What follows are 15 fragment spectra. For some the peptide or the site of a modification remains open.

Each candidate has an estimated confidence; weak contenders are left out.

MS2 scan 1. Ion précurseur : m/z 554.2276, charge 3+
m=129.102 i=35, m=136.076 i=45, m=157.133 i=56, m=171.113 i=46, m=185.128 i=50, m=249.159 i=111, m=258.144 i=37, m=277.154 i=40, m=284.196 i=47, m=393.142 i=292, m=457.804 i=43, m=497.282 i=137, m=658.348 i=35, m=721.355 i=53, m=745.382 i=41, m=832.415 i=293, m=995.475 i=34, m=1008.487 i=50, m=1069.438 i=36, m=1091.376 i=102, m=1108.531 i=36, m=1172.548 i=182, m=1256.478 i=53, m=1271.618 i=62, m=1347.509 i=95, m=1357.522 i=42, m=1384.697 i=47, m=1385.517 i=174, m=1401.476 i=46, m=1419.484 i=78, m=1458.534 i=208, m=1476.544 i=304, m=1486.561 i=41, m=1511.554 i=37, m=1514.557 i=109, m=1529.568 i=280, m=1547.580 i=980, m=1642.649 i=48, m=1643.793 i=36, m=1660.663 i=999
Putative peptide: unknown

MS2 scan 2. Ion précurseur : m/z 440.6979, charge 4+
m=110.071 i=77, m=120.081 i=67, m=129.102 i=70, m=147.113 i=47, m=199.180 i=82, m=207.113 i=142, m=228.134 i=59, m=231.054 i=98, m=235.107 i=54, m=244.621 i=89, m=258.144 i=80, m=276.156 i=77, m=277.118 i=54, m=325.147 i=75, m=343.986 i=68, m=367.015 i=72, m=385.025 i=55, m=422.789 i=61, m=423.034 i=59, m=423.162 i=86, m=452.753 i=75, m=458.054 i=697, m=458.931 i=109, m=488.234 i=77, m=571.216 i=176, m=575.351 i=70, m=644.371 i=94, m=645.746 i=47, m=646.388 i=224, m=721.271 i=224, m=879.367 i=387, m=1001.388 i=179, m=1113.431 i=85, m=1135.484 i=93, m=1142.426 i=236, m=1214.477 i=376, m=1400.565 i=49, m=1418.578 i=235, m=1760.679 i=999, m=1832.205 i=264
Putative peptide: LLDPEDISVDHPDEK and a calcium ion in place of two protons (+37.947 Da), position not fixed by the fragments (prob. 40%)
Annotated peaks:
110.071: H immonium
129.102: y1-H2O
147.113: y1
199.180: a2
244.621: y4++
258.144: y2-H2O
276.156: y2
488.234: y4
721.271: b6
1135.484: b10
1400.565: y12-H2O
1418.578: y12

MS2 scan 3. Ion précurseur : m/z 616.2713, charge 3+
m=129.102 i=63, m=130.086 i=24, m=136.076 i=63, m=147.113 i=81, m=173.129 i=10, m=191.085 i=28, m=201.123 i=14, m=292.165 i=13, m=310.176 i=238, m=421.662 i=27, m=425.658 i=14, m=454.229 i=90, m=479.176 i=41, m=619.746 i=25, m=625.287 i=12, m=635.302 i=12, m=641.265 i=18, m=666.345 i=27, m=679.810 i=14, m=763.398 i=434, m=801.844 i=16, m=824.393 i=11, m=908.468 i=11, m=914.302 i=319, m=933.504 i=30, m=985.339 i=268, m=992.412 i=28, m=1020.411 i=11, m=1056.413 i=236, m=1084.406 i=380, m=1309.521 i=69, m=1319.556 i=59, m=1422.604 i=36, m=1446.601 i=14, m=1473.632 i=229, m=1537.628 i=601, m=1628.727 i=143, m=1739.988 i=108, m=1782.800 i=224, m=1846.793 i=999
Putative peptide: M[Oxidation]APYQGPDAVPGALDYK and a calcium ion in place of two protons (+37.947 Da), position not fixed by the fragments (prob. 90%)
From protein: Alpha-actinin-4 (ACTN4, O43707)
Annotated peaks:
129.102: y1-H2O
130.086: y1-NH3
136.076: Y immonium
147.113: y1
191.085: a2
292.165: y2-H2O
310.176: y2
454.229: internal-PGALD
666.345: y6
763.398: y7
914.302: b8
933.504: y9
985.339: b9
1020.411: b10-CH4SO
1056.413: a10
1084.406: b10
1309.521: b13
1422.604: b14
1473.632: b15-CH4SO
1537.628: b15
1628.727: y15
1846.793: parent

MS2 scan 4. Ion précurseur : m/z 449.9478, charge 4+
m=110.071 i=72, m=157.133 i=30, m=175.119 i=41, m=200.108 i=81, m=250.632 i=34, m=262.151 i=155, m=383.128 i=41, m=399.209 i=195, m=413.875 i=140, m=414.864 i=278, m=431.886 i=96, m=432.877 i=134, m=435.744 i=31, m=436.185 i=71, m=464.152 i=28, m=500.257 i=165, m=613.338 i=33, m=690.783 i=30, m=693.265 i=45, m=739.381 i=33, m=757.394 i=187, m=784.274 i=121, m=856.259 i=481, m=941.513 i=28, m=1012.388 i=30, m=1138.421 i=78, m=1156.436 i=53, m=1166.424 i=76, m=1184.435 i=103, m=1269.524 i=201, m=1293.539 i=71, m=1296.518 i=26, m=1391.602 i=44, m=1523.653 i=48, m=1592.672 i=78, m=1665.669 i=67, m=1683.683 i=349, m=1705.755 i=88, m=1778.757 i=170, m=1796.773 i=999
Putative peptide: IC[Carbamidomethyl]DQWDALGSLTHSR + a calcium ion in place of two protons (+37.947 Da) (site open) (prob. 90%)
From protein: Alpha-actinin-4 (ACTN4, O43707)
Annotated peaks:
110.071: H immonium
175.119: y1
200.108: y3++
250.632: y4++
262.151: y2
399.209: y3
435.744: y8++
500.257: y4
613.338: y5
739.381: y7-H2O
757.394: y7
856.259: b6
941.513: y9
1156.436: a10
1166.424: b10-H2O
1184.435: b10
1391.602: y12-NH3
1523.653: y13
1665.669: y14-H2O
1683.683: y14
1796.773: parent

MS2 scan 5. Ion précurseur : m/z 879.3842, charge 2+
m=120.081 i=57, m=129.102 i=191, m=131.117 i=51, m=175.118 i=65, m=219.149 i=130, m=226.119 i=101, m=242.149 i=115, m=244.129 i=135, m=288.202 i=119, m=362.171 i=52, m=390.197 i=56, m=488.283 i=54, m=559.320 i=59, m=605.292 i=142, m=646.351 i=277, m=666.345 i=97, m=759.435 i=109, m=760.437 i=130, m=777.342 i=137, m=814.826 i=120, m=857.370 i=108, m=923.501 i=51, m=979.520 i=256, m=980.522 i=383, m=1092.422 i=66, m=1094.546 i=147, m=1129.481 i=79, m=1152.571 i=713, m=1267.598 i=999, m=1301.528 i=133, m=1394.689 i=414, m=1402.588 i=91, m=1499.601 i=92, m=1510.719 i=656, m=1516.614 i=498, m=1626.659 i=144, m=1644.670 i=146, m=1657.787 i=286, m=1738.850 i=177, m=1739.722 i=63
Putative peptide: IQNTGDYYDLYGGEK, carrying a sodium ion in place of a proton (+21.982 Da) at an undetermined site (prob. 90%)
From protein: Tyrosine-protein phosphatase non-receptor type 11 (PTPN11, Q06124)
Annotated peaks:
129.102: y1-H2O
242.149: b2
390.197: y4
666.345: y6
1092.422: b9
1129.481: y9
1301.528: y11
1499.601: y13-NH3
1516.614: y13
1626.659: y14-H2O
1644.670: y14

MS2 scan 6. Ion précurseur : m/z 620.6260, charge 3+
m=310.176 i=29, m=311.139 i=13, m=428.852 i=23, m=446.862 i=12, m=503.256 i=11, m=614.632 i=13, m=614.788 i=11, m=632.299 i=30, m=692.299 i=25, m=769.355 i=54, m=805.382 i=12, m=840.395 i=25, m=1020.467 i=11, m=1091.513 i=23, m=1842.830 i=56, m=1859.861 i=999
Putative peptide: [Carbamidomethyl]-RFDSELSQAHEEAQR (prob. 20%) / RFD[Carbamidomethyl]SELSQAHEEAQR (prob. 10%) / RFDSE[Carbamidomethyl]LSQAHEEAQR (prob. 5%)
Positional isomers that this scan does not fully resolve.
Annotated peaks for the leading candidate:
503.256: y4
614.788: b10++
632.299: y5
692.299: b5
769.355: y6
805.382: b6
840.395: y7
1020.467: b8
1091.513: b9
1859.861: parent

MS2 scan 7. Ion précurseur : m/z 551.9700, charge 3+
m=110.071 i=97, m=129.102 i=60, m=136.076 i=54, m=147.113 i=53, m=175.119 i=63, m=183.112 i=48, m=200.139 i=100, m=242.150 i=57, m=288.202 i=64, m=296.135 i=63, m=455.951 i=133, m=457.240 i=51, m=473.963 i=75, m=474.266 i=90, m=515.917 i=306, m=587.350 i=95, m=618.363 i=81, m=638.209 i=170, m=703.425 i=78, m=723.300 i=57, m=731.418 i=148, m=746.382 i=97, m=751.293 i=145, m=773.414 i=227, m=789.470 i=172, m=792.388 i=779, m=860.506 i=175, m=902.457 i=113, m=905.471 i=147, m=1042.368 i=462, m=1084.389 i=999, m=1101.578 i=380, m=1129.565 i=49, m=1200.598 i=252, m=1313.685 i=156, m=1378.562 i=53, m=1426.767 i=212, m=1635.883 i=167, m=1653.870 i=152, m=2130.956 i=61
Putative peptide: QVLIASHLPS[Formyl]YELR (prob. 85%)
Modified residues: formylation on S10
Error: -0.3 ppm
Share of listed intensity explained: 32%
Backbone bonds with an ion: 8 of 13
From protein: Acetyl-CoA carboxylase 1 (ACACA, Q13085)
Annotated peaks:
110.071: H immonium
136.076: Y immonium
175.119: y1
200.139: a2
288.202: y2
296.135: internal-ASH
731.418: b7-H2O
792.388: y6
905.471: y7
1129.565: y9
1200.598: y10
1313.685: y11
1426.767: y12

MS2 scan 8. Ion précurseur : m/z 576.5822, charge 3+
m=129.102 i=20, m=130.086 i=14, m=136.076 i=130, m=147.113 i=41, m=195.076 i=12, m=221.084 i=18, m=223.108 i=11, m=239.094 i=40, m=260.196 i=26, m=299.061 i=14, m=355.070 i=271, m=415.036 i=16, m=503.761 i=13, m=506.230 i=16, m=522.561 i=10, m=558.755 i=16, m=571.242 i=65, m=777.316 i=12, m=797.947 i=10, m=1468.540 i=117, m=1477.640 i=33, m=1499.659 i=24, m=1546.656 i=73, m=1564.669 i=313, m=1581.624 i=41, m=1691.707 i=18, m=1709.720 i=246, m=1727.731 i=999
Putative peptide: YSEKEDKYEEEIK and a calcium ion in place of two protons (+37.947 Da), position not fixed by the fragments (prob. 40%)
Annotated peaks:
129.102: y1-H2O
130.086: y1-NH3
136.076: Y immonium
147.113: y1
223.108: a2
260.196: y2
1468.540: b11
1477.640: y11
1546.656: y12-H2O
1564.669: y12
1581.624: b12
1727.731: parent

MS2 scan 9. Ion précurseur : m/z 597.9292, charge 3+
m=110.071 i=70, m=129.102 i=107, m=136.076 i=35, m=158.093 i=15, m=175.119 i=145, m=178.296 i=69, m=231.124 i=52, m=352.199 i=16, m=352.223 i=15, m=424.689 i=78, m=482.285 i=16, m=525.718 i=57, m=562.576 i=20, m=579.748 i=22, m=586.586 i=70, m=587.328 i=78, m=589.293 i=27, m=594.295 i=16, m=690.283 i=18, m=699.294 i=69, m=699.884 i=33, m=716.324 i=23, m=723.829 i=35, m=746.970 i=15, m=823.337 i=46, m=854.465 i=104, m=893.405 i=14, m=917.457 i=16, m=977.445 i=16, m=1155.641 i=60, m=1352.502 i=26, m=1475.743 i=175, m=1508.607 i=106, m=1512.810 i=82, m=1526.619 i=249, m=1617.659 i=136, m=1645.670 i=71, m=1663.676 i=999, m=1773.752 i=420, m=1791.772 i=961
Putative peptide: KHEAFESDLAAHQDR with a calcium ion in place of two protons (+37.947 Da); the site is not settled (prob. 40%)
Annotated peaks:
110.071: H immonium
158.093: y1-NH3
175.119: y1
424.689: y7++
525.718: y9++
690.283: y12-H2O++
699.294: y12++
823.337: y14-H2O++
1508.607: y13-H2O
1526.619: y13
1617.659: b14
1645.670: y14-H2O
1663.676: y14
1791.772: parent

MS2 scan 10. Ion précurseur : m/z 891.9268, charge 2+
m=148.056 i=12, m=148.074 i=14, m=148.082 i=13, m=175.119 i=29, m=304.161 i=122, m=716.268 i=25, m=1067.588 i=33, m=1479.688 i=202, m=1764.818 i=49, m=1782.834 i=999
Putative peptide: AYNMVDIIHSVVDER plus a sodium ion in place of a proton (+21.982 Da), site not determined (prob. 40%)
Annotated peaks:
175.119: y1
304.161: y2
716.268: b6
1067.588: y9
1479.688: b13
1782.834: parent

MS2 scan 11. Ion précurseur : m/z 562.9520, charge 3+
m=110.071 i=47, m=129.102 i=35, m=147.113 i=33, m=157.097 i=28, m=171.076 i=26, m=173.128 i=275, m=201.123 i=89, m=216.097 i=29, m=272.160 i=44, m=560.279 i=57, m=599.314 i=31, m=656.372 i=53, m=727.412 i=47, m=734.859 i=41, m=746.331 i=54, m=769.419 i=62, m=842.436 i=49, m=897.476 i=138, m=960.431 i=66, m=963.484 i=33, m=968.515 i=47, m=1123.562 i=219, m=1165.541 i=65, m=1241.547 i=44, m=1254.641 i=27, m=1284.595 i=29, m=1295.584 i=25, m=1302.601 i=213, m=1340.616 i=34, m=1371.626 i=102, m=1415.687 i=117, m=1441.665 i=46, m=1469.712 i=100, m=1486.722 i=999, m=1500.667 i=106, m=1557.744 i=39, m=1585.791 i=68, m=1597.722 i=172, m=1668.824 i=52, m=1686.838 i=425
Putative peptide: TVAIHSDVDASSVHVK plus a sodium ion in place of a proton (+21.982 Da), site not determined (prob. 90%)
From protein: Propionyl-CoA carboxylase alpha chain, mitochondrial (PCCA, P05165)
Annotated peaks:
110.071: H immonium
129.102: y1-H2O
147.113: y1
173.128: a2
201.123: b2
272.160: b3
656.372: y6
727.412: y7
734.859: y14-H2O++
960.431: b9
963.484: y9
1165.541: y11
1284.595: y12-H2O
1302.601: y12
1415.687: y13
1441.665: b14
1486.722: y14
1585.791: y15
1686.838: parent

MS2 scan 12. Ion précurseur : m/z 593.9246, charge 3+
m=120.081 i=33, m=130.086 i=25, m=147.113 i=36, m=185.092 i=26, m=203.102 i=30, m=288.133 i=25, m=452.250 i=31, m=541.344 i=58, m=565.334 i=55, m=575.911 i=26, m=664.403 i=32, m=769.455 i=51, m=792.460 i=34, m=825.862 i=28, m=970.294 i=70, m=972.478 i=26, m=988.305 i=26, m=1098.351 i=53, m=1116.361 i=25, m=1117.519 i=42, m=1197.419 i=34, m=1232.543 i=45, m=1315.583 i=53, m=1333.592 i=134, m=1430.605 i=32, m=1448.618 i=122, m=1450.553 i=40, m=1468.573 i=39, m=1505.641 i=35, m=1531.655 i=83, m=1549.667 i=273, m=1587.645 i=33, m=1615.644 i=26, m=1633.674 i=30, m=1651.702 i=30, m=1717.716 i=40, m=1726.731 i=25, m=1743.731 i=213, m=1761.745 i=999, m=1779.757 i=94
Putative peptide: ETTDTDTADQVIASFK with a calcium ion in place of two protons (+37.947 Da) (unlocalised) (prob. 90%)
From protein: Alpha-actinin-4 (ACTN4, O43707)
Annotated peaks:
120.081: F immonium
130.086: y1-NH3
147.113: y1
203.102: a2
452.250: y4
565.334: y5
664.403: y6
792.460: y7
825.862: y15++
970.294: b9-H2O
988.305: b9
1098.351: b10-H2O
1116.361: b10
1117.519: y10
1197.419: b11-H2O
1232.543: y11
1315.583: y12-H2O
1333.592: y12
1430.605: y13-H2O
1448.618: y13
1468.573: b14-H2O
1531.655: y14-H2O
1549.667: y14
1615.644: b15-H2O
1779.757: parent

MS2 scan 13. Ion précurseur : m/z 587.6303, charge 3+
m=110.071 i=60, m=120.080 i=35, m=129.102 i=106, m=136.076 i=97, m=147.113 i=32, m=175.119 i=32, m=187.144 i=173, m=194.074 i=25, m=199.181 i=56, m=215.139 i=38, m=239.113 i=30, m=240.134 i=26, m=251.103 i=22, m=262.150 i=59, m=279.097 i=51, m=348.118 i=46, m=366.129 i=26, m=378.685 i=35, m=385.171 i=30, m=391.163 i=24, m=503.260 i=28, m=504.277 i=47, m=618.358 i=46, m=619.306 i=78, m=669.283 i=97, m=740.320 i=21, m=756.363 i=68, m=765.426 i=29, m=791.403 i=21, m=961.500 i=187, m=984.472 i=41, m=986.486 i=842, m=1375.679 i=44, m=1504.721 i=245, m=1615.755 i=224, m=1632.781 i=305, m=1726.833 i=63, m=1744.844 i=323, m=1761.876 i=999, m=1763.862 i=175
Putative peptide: KQELEEILHDLESR, carrying a sodium ion in place of a proton (+21.982 Da) at an undetermined site (prob. 90%)
From protein: Myosin-10 (MYH10, P35580)
Annotated peaks:
110.071: H immonium
120.080: b2-H2O++
175.119: y1
240.134: b2-NH3
262.150: y2
378.685: y6++
503.260: b8++
504.277: y4
619.306: y5
756.363: y6
1375.679: y11
1504.721: y12
1615.755: y13-NH3
1632.781: y13

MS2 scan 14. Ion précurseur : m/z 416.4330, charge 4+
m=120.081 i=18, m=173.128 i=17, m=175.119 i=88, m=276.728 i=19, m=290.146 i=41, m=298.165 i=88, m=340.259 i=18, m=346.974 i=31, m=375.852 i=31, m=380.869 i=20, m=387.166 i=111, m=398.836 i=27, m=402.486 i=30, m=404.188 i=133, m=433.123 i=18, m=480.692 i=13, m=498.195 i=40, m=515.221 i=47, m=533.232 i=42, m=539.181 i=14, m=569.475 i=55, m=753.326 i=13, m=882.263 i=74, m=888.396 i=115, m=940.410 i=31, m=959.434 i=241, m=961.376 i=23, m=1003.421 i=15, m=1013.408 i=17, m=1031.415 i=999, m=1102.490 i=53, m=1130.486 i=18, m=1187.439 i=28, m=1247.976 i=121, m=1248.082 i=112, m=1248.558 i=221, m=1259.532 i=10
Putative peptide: AC[Carbamidomethyl]LISLGYDVENDR and a calcium ion in place of two protons (+37.947 Da), position not fixed by the fragments (prob. 40%)
Annotated peaks:
175.119: y1
290.146: y2
387.166: y3-NH3
404.188: y3
515.221: y4-H2O
533.232: y4
1003.421: a9
1013.408: b9-H2O
1031.415: b9
1102.490: a10
1130.486: b10
1259.532: b11

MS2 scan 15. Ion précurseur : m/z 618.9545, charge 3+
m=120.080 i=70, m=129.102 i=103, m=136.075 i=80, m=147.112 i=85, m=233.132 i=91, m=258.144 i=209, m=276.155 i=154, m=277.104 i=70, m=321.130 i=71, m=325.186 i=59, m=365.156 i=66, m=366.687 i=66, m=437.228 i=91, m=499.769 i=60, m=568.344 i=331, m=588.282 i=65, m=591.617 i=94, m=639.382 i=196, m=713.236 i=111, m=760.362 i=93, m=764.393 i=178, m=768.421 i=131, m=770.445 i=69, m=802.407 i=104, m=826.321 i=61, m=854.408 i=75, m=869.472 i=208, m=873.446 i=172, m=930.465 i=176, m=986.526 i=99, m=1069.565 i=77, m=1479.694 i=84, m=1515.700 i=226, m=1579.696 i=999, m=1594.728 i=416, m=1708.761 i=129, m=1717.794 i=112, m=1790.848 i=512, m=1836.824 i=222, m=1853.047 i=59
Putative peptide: M[Oxidation]LDAEDIVNTARPDEK + a sodium ion in place of a proton (+21.982 Da) (site open) (prob. 90%)
From protein: Alpha-actinin-4 (ACTN4, O43707)
Annotated peaks:
129.102: y1-H2O
147.112: y1
233.132: a2
258.144: y2-H2O
276.155: y2
713.236: b6
826.321: b7
854.408: y15++
930.465: y8
1479.694: y13
1515.700: b14-CH4SO
1579.696: b14
1594.728: y14
1708.761: b15

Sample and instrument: The sample was obtained from Homo sapiens. Digestion of the proteins employed trypsin. MS/MS acquired on Orbitrap Fusion Lumos. Where isotope peaks gave a fragment's charge, it was converted to its singly charged m/z.